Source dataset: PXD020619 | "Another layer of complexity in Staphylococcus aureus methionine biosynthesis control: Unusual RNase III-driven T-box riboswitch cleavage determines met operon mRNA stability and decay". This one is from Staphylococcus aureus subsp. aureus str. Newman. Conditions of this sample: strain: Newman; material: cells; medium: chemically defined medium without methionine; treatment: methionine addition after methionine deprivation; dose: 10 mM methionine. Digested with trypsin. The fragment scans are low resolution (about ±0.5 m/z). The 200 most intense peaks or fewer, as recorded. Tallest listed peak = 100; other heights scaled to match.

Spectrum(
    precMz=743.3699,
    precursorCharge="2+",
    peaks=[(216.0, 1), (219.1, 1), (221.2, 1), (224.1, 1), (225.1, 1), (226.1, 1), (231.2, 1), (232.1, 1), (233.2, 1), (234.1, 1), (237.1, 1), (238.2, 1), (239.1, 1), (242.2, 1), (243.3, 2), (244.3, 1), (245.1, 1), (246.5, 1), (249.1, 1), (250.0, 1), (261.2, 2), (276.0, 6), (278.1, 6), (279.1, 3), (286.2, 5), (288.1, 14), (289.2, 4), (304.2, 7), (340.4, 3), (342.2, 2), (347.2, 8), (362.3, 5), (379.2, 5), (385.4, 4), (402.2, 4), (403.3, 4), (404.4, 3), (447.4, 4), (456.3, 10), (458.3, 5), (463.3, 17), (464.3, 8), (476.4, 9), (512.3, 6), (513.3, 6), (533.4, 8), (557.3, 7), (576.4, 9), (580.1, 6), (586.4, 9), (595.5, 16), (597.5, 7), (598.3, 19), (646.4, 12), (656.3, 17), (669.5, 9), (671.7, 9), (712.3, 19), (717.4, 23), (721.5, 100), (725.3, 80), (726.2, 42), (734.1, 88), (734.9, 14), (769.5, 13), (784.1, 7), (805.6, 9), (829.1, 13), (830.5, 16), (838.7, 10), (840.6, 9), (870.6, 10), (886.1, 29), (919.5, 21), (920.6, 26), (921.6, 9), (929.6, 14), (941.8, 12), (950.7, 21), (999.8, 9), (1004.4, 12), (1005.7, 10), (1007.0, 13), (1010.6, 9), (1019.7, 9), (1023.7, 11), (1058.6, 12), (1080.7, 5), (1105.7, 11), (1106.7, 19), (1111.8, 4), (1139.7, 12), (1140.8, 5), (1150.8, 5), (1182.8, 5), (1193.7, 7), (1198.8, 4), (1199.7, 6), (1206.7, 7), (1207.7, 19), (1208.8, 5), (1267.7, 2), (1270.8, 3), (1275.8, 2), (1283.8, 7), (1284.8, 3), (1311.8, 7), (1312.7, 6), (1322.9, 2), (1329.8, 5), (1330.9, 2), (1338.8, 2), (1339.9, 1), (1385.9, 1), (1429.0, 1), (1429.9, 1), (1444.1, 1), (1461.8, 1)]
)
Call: (+26)-TYHEVIAINDER - favoured, 75%; none of these - outside chance, 25%
Annotation: 734.1 parent-H2O++, 717.4 y6, 598.3 y10++, 656.3 b5, 830.5 y7, 929.6 y8, 769.5 b6, 1058.6 y9, 646.4 y5, 840.6 b7, 533.4 y4, 557.3 b4, 1311.8 b11, 304.2 y2, 1283.8 a11, 1312.7 b11 M+1, 1182.8 b10, 286.2 y2-H2O, 402.2 y3-NH3